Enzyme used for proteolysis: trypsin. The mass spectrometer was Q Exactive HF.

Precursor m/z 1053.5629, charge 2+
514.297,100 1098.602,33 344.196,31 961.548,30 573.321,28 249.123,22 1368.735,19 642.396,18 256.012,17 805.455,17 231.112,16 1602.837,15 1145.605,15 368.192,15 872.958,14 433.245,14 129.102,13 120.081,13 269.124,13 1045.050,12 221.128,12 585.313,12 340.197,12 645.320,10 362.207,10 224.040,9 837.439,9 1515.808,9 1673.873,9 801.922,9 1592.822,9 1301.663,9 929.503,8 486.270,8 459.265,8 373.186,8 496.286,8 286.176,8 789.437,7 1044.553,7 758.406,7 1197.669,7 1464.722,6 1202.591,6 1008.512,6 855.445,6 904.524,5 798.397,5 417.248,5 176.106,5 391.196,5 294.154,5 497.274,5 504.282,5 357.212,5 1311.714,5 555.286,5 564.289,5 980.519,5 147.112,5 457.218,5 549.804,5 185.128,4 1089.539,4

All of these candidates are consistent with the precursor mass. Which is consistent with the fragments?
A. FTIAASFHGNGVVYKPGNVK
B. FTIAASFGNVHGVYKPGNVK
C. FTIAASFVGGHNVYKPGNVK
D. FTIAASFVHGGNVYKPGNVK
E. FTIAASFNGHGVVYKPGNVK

It's B: FTIAASFGNVHGVYKPGNVK.

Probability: 99%
Peak assignments: 147.11 y1+ | 417.25 y4+ | 514.30 y5+ | 642.40 y6+ | 805.46 y7+ | 904.52 y8+ | 961.55 y9+ | 1098.60 y10+ | 549.80 y10++ | 1197.67 y11+ | 1311.71 y12+ | 1368.74 y13+ | 1515.81 y14+ | 758.41 y14++ | 1602.84 y15+ | 801.92 y15++ | 1673.87 y16+ | 837.44 y16++ | 872.96 y17++ | 929.50 y18++ | 249.12 b2+ | 362.21 b3+ | 433.25 b4+ | 504.28 b5+ | 1008.51 b10+ | 1202.59 b12+ | 1301.66 b13+ | 1464.72 b14+ | 1592.82 b15+ | 129.10 y1-H2O+ | 497.27 y5-NH3+ | 231.11 b2-H2O+ | 344.20 b3-H2O+ | 486.27 b5-H2O+ | 564.29 b11-H2O++ | 221.13 a2+ | 980.52 a10+ | 1044.55 precursor-H2O++ | 1045.05 precursor-NH3++ | 185.13 int IA | 269.12 int PGN | 286.18 int TIA | 294.15 int VHG | 357.21 int TIAA | 368.19 int PGNV | 457.22 int HGVY | 120.08 imm. F